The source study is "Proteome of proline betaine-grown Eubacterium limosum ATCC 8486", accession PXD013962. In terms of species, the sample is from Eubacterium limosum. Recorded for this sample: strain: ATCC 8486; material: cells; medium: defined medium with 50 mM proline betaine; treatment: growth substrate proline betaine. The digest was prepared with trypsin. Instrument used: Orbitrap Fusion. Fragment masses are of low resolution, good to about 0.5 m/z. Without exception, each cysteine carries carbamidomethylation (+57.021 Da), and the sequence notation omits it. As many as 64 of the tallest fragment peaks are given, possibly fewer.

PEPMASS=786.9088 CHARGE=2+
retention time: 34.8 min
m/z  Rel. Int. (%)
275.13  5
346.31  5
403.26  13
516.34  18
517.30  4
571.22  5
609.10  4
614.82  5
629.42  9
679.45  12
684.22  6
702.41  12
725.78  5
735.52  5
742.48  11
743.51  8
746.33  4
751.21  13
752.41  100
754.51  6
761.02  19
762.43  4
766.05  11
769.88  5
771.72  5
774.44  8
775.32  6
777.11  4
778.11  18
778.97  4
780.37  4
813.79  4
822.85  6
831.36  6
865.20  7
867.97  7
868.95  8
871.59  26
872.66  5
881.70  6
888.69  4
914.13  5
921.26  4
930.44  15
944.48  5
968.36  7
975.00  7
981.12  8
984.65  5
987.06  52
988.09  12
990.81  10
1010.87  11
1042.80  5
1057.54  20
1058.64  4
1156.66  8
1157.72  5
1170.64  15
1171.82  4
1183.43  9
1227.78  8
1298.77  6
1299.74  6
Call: SAEEN[+0.9840]GIELIIGAAGK
Est. probability: 90%
Alternative assignments: nothing close
PTMs: deamidation on N5
Elemental formula: C67H113N17O26
Explained intensity: 35%
Bonds covered: 9 of 15
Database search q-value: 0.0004
Neutral mass: 1571.803 Da
Order not shown by the fragments: S1-E4, N5-G6, A14-K16
Peak labels:
275.13 y3
346.31 y4
403.26 y5
516.34 y6
517.30 y6 M+1
571.22 b6-H2O
629.42 y7
684.22 b7-H2O
702.41 b7
742.48 y8
778.11 parent-H2O²⁺
831.36 b8
871.59 y9
872.66 y9 M+1
944.48 b9
984.65 y10
1057.54 b10
1058.64 b10 M+1
1156.66 y12
1157.72 y12 M+1
1170.64 b11
1171.82 b11 M+1
1227.78 b12
1298.77 b13
1299.74 b13 M+1